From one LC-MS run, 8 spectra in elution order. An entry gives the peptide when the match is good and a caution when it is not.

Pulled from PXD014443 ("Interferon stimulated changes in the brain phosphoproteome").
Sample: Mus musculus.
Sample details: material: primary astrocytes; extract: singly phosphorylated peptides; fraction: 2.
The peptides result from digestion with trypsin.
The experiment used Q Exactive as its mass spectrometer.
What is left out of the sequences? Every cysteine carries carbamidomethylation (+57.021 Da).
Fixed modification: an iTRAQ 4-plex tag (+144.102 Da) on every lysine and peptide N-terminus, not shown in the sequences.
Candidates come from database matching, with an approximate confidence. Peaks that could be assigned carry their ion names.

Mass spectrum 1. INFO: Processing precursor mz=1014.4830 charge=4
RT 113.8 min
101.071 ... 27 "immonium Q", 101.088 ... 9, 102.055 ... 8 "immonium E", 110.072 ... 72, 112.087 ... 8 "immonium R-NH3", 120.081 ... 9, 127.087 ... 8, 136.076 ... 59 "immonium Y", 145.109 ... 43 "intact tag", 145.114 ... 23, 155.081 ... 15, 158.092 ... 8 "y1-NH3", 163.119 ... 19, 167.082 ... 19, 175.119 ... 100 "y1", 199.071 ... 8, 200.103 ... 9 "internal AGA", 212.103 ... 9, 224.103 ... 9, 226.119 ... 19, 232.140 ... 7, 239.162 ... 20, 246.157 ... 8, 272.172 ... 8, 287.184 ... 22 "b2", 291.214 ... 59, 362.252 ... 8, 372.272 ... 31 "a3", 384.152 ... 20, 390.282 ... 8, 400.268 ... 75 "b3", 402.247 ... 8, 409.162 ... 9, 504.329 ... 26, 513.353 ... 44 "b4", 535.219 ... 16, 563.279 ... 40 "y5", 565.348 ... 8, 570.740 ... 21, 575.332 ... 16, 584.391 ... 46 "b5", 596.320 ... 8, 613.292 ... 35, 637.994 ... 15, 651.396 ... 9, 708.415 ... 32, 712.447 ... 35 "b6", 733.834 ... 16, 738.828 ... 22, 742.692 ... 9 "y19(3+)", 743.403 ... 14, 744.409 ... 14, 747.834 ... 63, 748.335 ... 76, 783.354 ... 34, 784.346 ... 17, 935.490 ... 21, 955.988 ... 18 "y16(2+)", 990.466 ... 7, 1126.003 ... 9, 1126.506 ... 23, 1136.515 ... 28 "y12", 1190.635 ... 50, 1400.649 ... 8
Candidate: AALLAQY(ph)ADVTDEEDEADKKDDAGASTAN(deam)VSSDR
Match probability: 0.90

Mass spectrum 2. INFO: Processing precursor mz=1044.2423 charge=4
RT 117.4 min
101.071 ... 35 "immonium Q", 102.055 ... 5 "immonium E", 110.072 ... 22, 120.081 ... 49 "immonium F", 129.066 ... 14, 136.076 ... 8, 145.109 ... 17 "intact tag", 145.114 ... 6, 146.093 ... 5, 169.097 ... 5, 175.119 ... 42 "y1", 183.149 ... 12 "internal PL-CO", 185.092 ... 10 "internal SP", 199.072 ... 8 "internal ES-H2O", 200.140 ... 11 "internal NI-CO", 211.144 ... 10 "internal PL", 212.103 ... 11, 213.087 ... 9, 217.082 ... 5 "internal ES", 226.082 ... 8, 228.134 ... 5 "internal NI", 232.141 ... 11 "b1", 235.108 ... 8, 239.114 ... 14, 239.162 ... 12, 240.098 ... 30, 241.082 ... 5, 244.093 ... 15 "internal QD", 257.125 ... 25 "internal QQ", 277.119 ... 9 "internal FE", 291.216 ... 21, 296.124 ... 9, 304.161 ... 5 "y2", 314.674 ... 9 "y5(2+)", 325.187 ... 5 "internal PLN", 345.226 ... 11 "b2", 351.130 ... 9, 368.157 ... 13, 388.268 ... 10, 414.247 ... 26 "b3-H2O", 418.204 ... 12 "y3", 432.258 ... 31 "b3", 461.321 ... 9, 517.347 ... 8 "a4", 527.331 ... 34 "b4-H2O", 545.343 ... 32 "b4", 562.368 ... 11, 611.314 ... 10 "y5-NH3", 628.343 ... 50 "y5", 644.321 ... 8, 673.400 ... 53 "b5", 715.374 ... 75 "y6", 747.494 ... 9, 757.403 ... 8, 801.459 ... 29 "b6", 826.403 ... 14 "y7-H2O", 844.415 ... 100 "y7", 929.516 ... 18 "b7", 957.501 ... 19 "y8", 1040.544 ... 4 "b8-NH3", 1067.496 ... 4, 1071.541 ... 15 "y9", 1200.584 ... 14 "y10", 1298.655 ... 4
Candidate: SLSLQQQQQDGDNGDSSKSTETSDFENIESPLNER as its M+2 isotope
Match probability: 0.50
Competing matches: SLSLQQQQQDGDN(deam)GDSSKSTETSDFENIESPLNER as its M+1 isotope [0.35]; something unlisted [0.15]

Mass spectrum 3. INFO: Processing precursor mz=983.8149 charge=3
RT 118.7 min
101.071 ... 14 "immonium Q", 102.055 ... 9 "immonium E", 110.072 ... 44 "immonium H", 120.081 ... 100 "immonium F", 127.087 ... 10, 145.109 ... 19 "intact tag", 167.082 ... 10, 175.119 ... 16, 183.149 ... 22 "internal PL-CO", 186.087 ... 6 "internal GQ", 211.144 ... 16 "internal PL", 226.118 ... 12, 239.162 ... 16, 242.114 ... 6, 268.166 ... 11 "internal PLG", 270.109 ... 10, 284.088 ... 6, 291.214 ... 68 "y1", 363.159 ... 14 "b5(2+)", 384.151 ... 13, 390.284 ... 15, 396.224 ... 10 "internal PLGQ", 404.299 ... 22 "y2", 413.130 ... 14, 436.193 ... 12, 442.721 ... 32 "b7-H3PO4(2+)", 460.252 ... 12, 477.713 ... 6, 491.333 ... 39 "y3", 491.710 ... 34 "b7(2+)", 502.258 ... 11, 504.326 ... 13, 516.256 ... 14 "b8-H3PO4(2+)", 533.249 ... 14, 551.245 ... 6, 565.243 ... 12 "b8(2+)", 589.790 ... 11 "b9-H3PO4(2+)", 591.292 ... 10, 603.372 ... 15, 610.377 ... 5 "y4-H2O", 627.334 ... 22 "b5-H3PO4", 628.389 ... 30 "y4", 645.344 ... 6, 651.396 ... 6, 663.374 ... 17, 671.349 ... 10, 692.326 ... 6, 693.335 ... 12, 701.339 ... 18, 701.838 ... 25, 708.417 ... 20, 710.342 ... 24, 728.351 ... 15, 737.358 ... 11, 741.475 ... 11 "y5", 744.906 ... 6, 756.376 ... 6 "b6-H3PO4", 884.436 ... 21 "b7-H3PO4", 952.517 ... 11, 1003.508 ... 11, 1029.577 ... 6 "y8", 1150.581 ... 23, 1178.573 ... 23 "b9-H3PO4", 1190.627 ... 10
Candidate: RAS(ph)ADEQFFPLGQTM(ox)SNSLHSIK as its M+1 isotope
Match probability: 0.95

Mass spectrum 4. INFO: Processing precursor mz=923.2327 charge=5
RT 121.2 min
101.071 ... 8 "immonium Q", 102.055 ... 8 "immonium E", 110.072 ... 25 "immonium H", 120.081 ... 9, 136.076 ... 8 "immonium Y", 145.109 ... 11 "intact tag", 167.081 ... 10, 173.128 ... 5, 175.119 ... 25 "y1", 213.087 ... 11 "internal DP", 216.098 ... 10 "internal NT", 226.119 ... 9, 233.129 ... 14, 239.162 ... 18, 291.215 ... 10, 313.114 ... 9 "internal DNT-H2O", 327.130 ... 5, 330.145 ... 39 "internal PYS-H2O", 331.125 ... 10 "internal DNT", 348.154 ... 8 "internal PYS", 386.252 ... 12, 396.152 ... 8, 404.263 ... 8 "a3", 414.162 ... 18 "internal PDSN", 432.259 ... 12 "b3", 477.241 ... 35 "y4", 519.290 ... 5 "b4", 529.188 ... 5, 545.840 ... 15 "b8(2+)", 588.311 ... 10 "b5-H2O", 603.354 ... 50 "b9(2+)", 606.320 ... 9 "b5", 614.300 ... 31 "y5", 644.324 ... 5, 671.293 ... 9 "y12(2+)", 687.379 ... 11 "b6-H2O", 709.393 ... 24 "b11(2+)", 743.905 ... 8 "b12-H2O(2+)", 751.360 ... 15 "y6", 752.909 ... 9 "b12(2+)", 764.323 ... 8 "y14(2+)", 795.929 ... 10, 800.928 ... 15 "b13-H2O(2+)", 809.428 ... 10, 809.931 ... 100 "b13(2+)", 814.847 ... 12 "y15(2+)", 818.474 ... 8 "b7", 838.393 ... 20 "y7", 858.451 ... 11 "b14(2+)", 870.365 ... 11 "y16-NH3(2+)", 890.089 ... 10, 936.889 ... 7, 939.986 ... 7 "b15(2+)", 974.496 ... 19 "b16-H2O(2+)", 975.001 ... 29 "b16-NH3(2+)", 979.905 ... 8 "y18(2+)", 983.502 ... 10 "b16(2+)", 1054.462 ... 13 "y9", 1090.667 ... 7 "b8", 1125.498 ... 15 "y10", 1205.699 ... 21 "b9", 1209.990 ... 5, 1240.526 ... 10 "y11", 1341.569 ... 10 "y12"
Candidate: SSISSVLKDPDSNPYSLLDNTESDQTADTDASESHHSTNR as its M+3 isotope
Match probability: 0.65
Competing matches: SSISSVLKDPDSNPYSLLDN(deam)TESDQTADTDASESHHSTNR as its M+2 isotope [0.25]

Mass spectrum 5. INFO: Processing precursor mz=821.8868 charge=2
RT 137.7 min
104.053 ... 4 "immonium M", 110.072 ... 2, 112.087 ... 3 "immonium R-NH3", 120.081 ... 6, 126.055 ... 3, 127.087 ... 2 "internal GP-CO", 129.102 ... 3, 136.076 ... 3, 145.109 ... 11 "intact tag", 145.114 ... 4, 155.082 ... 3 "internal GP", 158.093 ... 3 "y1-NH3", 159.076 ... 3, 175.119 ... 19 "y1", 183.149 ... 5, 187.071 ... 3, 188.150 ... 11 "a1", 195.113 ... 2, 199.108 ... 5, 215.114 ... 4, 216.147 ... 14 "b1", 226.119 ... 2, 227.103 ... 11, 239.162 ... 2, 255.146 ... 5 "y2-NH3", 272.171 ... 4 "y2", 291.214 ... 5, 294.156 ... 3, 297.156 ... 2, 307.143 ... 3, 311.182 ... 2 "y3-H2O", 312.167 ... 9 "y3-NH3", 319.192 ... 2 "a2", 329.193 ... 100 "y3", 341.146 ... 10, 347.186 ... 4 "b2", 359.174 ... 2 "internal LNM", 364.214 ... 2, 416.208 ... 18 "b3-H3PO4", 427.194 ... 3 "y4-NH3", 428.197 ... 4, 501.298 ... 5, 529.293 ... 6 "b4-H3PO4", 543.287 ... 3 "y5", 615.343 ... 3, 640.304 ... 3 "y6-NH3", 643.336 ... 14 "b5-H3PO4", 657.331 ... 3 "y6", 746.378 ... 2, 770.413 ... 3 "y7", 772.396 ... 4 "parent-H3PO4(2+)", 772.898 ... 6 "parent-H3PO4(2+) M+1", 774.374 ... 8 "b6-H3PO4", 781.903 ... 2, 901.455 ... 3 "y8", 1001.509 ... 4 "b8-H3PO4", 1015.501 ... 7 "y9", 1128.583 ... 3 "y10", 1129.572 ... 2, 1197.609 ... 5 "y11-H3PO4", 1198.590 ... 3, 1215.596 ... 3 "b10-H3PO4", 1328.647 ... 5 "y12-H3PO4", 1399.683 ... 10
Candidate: AMS(ph)LNMLNVDGPR as its M+1 isotope
Match probability: 0.99

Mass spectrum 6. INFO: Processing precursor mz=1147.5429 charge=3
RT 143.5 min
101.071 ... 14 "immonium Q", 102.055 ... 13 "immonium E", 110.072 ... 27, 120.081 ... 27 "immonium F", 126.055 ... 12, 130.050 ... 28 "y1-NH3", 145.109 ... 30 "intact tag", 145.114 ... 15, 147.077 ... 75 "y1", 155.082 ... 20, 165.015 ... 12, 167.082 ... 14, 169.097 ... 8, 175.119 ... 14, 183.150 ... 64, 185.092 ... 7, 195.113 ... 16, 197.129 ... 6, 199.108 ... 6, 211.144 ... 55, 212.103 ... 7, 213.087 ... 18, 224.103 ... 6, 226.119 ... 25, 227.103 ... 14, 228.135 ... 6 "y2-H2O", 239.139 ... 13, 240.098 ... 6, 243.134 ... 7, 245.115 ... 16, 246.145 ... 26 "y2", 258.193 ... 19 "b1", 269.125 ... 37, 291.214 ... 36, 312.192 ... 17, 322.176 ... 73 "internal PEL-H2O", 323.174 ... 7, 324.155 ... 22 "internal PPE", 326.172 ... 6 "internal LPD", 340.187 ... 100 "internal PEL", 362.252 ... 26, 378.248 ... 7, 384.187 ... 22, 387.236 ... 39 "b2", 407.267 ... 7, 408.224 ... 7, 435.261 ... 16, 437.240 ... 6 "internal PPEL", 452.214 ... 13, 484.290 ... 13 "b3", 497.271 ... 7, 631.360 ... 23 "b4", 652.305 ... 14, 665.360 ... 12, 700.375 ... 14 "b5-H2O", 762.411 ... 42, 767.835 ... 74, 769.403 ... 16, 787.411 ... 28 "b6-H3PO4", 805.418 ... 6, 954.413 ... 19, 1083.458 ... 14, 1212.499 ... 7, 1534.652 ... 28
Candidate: IEPFSS(ph)PPELPDVM(ox)KPQDSGGSANEQAVQ as its M+2 isotope
Match probability: 0.40
Competing matches: IEPFSSPPELPDVM(ox)KPQDS(ph)GGSANEQAVQ as its M+2 isotope [0.15]; IEPFS(ph)SPPELPDVM(ox)KPQDSGGSANEQAVQ as its M+2 isotope [0.15]; IEPFSSPPELPDVM(ox)KPQDSGGS(ph)ANEQAVQ as its M+2 isotope [0.15]; something unlisted [0.15]

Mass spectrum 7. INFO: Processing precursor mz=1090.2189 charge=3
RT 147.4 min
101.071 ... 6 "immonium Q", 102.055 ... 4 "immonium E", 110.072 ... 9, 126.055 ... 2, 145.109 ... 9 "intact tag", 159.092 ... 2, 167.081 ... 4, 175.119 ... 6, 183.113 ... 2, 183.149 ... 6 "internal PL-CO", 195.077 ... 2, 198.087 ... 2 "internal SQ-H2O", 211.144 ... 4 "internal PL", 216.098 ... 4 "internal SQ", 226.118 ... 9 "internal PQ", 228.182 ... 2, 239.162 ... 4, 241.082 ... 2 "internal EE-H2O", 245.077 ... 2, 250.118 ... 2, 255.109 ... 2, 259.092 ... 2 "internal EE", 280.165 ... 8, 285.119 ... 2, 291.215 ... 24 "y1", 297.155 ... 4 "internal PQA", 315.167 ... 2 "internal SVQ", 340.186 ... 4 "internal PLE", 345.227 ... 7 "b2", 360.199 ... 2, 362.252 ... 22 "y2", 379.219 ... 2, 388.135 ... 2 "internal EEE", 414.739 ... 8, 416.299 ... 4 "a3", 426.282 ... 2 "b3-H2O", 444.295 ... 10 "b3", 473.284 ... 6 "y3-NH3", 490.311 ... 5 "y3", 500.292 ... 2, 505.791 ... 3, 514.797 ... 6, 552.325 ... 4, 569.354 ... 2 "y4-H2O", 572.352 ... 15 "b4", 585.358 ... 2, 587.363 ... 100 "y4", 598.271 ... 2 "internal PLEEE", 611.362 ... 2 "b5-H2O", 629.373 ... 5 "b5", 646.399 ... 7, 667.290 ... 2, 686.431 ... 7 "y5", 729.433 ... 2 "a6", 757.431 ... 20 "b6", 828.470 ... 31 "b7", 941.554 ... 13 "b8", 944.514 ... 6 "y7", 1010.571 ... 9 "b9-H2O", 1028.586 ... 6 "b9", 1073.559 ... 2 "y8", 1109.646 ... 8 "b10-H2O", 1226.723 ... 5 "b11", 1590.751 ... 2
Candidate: LSVQGQAISVVGSQSTMS(ph)PLEEEVPQAK as its M+1 isotope
Match probability: 0.65
Competing matches: LSVQGQAISVVGSQS(ph)TMSPLEEEVPQAK as its M+1 isotope [0.10]; LSVQGQAISVVGS(ph)QSTMSPLEEEVPQAK as its M+1 isotope [0.10]; LSVQGQAISVVGSQST(ph)MSPLEEEVPQAK as its M+1 isotope [0.10]

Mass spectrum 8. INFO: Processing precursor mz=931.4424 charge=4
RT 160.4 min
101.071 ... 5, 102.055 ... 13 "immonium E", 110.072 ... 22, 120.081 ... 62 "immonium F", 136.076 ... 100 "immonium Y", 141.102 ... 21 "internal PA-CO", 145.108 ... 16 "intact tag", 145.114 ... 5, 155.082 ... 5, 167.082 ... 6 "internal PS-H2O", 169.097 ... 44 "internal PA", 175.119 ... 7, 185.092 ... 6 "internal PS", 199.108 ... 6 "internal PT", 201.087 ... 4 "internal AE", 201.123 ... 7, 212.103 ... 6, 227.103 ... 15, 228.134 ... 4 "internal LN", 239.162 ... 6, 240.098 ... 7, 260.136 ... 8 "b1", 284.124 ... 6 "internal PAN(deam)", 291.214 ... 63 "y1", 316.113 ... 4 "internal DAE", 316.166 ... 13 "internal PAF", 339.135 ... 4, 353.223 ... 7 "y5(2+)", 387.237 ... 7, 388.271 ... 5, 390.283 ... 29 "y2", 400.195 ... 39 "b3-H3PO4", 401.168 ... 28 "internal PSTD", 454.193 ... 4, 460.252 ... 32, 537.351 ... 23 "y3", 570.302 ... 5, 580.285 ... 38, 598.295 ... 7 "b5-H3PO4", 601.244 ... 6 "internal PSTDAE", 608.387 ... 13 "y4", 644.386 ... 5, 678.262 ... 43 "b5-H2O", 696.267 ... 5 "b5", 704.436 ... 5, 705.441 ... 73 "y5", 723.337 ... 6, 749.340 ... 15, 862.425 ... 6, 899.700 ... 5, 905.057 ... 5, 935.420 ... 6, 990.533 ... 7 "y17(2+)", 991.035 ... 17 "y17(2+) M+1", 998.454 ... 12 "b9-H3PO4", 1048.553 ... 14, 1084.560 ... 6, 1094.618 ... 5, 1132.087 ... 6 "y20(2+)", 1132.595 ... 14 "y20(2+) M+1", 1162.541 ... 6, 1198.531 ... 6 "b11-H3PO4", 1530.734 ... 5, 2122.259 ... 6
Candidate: DAS(ph)PTPSTDAEYPAN(deam)GSGADRIYDLNIPAFVK as its M+1 isotope
Match probability: 0.80
Competing matches: DAS(ph)PTPSTDAEYPANGSGADRIYDLN(deam)IPAFVK as its M+1 isotope [0.10]; something unlisted [0.10]